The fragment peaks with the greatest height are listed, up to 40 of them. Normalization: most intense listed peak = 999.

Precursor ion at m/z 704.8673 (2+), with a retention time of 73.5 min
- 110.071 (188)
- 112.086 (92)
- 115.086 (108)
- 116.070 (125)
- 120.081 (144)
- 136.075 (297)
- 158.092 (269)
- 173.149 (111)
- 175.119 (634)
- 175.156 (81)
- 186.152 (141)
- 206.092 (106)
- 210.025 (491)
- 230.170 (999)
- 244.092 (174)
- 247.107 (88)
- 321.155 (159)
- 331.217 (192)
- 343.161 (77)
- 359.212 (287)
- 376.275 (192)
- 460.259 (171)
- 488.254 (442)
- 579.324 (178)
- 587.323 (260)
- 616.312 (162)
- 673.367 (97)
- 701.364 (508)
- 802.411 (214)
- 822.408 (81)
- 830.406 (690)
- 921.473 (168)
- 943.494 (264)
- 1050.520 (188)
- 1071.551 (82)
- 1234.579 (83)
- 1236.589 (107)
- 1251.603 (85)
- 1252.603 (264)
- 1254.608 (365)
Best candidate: [TMT6plex]-EEVNELQYR (0.99)
Elemental formula: C58[13C]4H98N15[15N]O21 | Calculated monoisotopic mass: 1407.7197 Da | Precursor mass error: +0.2 ppm | Matched intensity: 70% | Order taken from the database: none
Fragment ions:
  112.086 immonium R-NH3
  136.075 immonium Y
  158.092 y1-NH3
  175.119 y1
  230.170 intact tag
  244.092 NE internal
  321.155 y2-NH3
  331.217 a1
  343.161 EVN internal
  359.212 b1
  460.259 a2
  488.254 b2
  579.324 y4
  587.323 b3
  673.367 a4
  701.364 b4
  802.411 a5
  822.408 y6
  830.406 b5
  921.473 y7
  943.494 b6
  1050.520 y8
  1071.551 b7

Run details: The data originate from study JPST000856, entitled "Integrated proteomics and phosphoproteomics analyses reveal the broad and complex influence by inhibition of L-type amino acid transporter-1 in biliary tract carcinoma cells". Sample source (organism): Homo sapiens. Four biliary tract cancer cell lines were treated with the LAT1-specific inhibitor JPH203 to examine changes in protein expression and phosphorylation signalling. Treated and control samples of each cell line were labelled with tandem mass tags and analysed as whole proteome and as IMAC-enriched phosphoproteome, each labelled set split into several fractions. The peptides come from proteins digested with trypsin. The experiment used Q Exactive as its mass spectrometer.